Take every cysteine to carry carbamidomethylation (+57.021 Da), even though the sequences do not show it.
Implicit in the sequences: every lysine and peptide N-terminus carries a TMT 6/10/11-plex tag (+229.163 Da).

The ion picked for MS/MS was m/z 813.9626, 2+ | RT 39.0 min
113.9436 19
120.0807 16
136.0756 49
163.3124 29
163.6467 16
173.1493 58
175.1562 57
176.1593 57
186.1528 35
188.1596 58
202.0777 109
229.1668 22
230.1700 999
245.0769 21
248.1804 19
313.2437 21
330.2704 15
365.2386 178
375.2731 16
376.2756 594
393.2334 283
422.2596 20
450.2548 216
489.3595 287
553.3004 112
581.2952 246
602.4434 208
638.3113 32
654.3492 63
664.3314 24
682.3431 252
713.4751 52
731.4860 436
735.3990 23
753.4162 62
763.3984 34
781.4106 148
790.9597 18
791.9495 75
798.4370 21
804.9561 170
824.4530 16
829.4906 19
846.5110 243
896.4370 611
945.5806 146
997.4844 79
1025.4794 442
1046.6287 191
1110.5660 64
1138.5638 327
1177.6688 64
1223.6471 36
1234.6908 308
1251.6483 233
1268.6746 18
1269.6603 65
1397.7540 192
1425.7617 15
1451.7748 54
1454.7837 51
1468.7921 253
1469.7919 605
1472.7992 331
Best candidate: YGMTVDELLK (almost certain, 99%)
Modified residues: only the fixed ones; Elemental formula: C68[13C]8H125N13[15N]2O21S; Monoisotopic mass: 1625.9104 Da; Error: +0.1 ppm; Share of listed intensity explained: 76%; Cleavages seen: 9 of 9; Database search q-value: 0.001; Measured neutral mass: 1625.911 Da
Marked peaks: 376.2756 [y1] | 489.3595 [y2] | 602.4434 [y3] | 731.4860 [y4] | 846.5110 [y5] | 945.5806 [y6] | 1046.6287 [y7] | 1177.6688 [y8] | 1234.6908 [y9] | 393.2334 [b1] | 450.2548 [b2] | 581.2952 [b3] | 682.3431 [b4] | 781.4106 [b5] | 896.4370 [b6] | 1025.4794 [b7] | 1138.5638 [b8] | 1251.6483 [b9] | 713.4751 [y4-H2O] | 829.4906 [y5-NH3] | 664.3314 [b4-H2O] | 763.3984 [b5-H2O] | 365.2386 [a1] | 422.2596 [a2] | 553.3004 [a3] | 654.3492 [a4] | 753.4162 [a5] | 997.4844 [a7] | 1110.5660 [a8] | 1223.6471 [a9] | 804.9561 [precursor-H2O²⁺] | 245.0769 [int. DE] | 136.0756 [imm. Y] | 230.1700 [cleaved tag]

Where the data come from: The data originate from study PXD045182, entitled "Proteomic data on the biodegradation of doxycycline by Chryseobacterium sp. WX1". Sample species: Chryseobacterium sp. P567. Conditions of this sample: strain: WX1; material: cells; time: 24 h; medium: doxycycline degradation medium. The proteins underwent trypsin digestion. How were the spectra acquired? On Orbitrap Exploris 480, using HCD.